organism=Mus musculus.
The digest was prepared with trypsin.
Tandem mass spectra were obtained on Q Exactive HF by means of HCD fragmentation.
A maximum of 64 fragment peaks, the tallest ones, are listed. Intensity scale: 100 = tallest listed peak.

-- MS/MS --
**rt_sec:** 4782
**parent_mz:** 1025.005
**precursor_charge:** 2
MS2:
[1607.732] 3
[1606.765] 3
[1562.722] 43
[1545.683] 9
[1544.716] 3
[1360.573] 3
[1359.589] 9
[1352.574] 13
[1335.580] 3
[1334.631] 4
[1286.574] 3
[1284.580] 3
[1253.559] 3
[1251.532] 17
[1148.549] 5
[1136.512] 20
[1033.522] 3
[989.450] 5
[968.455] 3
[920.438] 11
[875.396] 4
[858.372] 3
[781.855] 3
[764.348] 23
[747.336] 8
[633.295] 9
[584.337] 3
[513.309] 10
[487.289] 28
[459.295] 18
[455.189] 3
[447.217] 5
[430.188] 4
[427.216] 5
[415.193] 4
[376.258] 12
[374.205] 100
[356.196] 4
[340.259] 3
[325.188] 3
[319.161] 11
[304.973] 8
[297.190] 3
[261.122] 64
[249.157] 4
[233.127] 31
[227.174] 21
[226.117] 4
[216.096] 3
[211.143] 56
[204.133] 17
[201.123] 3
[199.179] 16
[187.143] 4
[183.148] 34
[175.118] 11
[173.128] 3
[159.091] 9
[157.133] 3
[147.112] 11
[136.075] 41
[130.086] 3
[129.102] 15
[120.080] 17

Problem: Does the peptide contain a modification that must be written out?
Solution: Yes, the peptide is modified: deamidation on N8.

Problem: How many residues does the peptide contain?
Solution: Number of residues: 17.

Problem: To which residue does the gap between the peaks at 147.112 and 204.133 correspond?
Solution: Measured gap 57.021 versus residue mass 57.021: a match to glycine (G).

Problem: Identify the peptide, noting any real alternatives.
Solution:
  IPYLPITN(deam)FNQNWQDGK | 99%

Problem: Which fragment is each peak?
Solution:
120.080  immonium F
129.102  y1-18
130.086  y1-17
136.075  immonium Y
147.112  y1
159.091  immonium W
183.148  a2
204.133  y2
211.143  b2
233.127  internal PY-28
261.122  internal PY
319.161  y3
356.196  b3-18
374.205  b3
427.216  internal PITN(deam)
430.188  y4-17
447.217  y4
459.295  a4
487.289  b4
584.337  b5
633.295  y5
747.336  y6
781.855  y13^2
858.372  y7-17
875.396  y7
968.455  y16^2
989.450  y8
1136.512  y9
1251.532  y10
1352.574  y11
1544.716  y13-18
1545.683  y13-17
1562.722  y13

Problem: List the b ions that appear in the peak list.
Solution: b2, b3, b4 and b5.

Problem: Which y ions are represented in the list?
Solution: y1, y2, y3, y4, y5, y6, y7, y8, y9, y10, y11, y13 and y16.

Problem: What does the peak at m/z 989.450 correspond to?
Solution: The peak at m/z 989.450 is the ion y8, which here means the last 8 residues (NQNWQDGK), charge 1+.

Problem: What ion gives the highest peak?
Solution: m/z 374.205 is identified as b3, representing the first 3 residues (IPY), charge 1+.